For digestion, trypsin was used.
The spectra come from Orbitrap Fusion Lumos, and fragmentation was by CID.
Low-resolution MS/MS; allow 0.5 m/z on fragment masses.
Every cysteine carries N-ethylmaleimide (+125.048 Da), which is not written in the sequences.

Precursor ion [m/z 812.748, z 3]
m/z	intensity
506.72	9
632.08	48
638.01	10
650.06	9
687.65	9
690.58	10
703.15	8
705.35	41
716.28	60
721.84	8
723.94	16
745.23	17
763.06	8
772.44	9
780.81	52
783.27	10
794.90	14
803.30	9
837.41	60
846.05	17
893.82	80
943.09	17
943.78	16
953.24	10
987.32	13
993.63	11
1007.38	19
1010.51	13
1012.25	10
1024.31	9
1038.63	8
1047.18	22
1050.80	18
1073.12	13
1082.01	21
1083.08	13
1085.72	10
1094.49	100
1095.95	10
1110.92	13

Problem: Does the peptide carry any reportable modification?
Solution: Modifications to report: none.

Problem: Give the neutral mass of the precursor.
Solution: In daltons, 2435.222, from (m/z − 1.00728) × 3.

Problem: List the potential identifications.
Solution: TFSSQVLIEGNTFPTVQHGFAR, probability 99%

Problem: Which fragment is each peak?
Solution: 716.28 -> y13++ | 780.81 -> y14++ | 837.41 -> y15++ | 893.82 -> y16++ | 943.78 -> y17++ | 1094.49 -> y20++ | 1095.95 -> b20++

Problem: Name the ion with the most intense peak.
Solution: Identity of m/z 1094.49: y20++ - the last 20 residues (SSQVLIEGNTFPTVQHGFAR), charge 2+.